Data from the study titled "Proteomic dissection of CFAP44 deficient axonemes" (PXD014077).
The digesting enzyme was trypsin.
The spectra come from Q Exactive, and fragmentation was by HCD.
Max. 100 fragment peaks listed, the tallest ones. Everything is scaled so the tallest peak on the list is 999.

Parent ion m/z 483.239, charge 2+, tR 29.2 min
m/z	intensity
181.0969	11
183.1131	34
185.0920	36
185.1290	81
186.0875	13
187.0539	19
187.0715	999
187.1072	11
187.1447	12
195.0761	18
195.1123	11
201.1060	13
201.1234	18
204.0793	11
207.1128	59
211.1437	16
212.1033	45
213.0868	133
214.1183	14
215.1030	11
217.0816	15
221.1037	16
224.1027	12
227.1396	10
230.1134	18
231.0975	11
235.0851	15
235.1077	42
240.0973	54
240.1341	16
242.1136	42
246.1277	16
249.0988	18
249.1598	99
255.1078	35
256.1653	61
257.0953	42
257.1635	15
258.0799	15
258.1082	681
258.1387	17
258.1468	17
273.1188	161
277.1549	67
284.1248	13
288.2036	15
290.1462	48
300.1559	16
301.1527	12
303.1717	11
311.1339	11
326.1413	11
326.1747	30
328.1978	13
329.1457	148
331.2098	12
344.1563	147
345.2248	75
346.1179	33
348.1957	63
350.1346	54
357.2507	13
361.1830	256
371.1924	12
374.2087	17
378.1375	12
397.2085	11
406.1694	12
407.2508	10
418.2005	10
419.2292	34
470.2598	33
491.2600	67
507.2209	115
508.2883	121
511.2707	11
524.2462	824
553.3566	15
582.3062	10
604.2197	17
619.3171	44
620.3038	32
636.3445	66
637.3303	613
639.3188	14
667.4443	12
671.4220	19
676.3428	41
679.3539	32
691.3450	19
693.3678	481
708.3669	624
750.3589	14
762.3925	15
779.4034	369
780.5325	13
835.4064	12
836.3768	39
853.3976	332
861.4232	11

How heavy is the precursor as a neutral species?
964.463 Da, the result of (m/z minus 1.00728) times 2.

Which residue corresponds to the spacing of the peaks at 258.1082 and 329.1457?
Gap: 71.0375 | Match: alanine (A) | Residue mass: 71.0371

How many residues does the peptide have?
9 residues in total.

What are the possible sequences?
{"DAAALYADR": "99%"}

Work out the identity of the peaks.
[(187.0715, "b2"), (524.2462, "y4"), (258.1082, "b3"), (708.3669, "y6"), (637.3303, "y5"), (779.4034, "y7"), (361.1830, "y3"), (273.1188, "y2-NH3"), (329.1457, "b4"), (344.1563, "y3-NH3"), (507.2209, "y4-NH3"), (249.1598, "internal-LY-CO"), (185.1290, "internal-AL"), (277.1549, "internal-LY"), (256.1653, "internal-AAL"), (207.1128, "internal-YA-CO"), (240.0973, "b3-H2O"), (350.1346, "internal-YAD"), (290.1462, "y2"), (619.3171, "y5-H2O"), (235.1077, "internal-YA"), (419.2292, "internal-AALY"), (620.3038, "y5-NH3"), (691.3450, "y6-NH3"), (230.1134, "a3"), (214.1183, "internal-AAA"), (301.1527, "a4"), (311.1339, "b4-H2O")]
Probable second peptide in the scan: LC[+57.0215]GQYGLR/2 at m/z 483.75, with y2 288.2036, y3 345.2248, y4 508.2883, y5 636.3445, y6 693.3678, y7 853.3976